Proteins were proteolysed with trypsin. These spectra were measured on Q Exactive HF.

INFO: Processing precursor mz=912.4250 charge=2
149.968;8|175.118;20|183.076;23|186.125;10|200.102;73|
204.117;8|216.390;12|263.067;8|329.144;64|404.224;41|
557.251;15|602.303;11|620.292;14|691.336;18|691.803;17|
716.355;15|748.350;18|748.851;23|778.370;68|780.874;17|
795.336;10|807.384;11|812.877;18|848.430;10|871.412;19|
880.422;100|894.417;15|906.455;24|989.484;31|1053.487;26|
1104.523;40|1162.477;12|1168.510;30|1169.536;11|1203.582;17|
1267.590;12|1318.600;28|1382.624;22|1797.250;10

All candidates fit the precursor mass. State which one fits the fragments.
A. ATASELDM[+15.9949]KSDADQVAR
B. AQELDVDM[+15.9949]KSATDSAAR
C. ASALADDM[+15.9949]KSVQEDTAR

B, i.e. AQELDVDM[+15.9949]KSATDSAAR. Matches among the b and y ions: 2 for A, 16 for B and 1 for C.

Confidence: 99%
Peak identities:
175.118 y1 +R
404.224 y4 +SAA
620.292 y6 +TD
691.336 y7 +A
778.370 y8 +S
906.455 y9 +K
1053.487 y10 +M[+15.9949]
1168.510 y11 +D
1267.590 y12 +V
1382.624 y13 +D
691.803 y13^2+
748.350 y14^2+ +L
812.877 y15^2+ +E
200.102 b2 +AQ
329.144 b3 +E
557.251 b5 +LD
1104.523 y11-CH4SO
716.355 y14-CH4SO^2+
780.874 y15-CH4SO^2+
183.076 b2-NH3
880.422 precursor-CH4SO^2+
263.067 int. DM[+15.9949]
748.851 y14^2+ isotope